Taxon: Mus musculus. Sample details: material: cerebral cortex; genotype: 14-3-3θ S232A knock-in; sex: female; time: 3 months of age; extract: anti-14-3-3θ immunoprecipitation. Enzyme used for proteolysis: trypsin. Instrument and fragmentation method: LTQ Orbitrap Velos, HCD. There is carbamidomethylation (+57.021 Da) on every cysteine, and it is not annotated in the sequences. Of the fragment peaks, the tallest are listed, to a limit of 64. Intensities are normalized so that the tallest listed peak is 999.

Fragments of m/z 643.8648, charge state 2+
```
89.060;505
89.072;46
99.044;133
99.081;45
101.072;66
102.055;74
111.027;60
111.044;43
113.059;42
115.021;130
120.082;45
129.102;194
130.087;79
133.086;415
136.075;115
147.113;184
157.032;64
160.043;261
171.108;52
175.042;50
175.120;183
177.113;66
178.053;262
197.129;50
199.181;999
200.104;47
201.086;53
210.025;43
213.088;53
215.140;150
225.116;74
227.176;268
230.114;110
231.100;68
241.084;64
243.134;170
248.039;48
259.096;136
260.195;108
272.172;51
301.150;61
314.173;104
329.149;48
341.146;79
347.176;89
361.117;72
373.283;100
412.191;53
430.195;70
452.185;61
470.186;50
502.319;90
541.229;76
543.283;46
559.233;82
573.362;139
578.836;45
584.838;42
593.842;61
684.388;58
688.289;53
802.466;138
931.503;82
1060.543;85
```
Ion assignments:
147.113,y1
260.195,y2
373.283,y3
502.319,y4
573.362,y5
802.466,y7
931.503,y8
1060.543,y9
227.176,b2
129.102,y1-H2O
130.087,y1-NH3
684.388,y6-NH3
199.181,a2
301.150,internal-TQA
314.173,internal-AEL
430.195,internal-ETQA
101.072,Imm-Q
102.055,Imm-E
Peptide: LLEETQAELLK
Confidence: near certain
Other possibilities: n/a
Mods: none
Molecular formula: C57H99N13O20
Backbone bonds with an ion: 8 of 10
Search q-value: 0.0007
Source protein: SRC kinase signaling inhibitor 1 (Srcin1, Q9QWI6)
Location: 1000-1010
Observed mass: 1285.715 Da